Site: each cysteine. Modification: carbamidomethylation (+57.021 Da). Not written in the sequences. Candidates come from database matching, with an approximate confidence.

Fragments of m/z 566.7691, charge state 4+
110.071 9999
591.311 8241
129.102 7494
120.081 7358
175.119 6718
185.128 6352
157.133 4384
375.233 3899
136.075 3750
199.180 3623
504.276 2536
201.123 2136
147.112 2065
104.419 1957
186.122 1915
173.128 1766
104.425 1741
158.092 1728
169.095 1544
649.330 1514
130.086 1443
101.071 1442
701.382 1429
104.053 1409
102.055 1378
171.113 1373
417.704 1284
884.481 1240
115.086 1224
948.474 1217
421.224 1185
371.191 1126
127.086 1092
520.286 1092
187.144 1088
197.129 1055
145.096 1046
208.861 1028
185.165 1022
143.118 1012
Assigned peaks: 110.07 is imm H; 591.31 is y5; 175.12 is y1; 375.23 is y3; 504.28 is y4; 158.09 is y1-NH3; 169.10 is b2; 104.05 is imm M; 102.06 is imm E; 371.19 is int. DAAL
Possible identities:
  APHLEVDGEM[Oxidation]HADAALSESIR (confidence 90%)
Theoretical neutral mass: 2263.0539 Da
Precursor error: -2.9 ppm
Intensity explained: 37%
Cleavages seen: 5 of 20
Residues the ladder does not order: A1-P2, H3-L16, S19-I20

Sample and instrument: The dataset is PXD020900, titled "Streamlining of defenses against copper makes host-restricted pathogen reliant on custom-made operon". Source species: Bordetella bronchiseptica. Experimental condition: material: cells; medium: Stainer-Scholte medium. The protein sample was treated with trypsin for digestion. The experiment used Q Exactive as its mass spectrometer.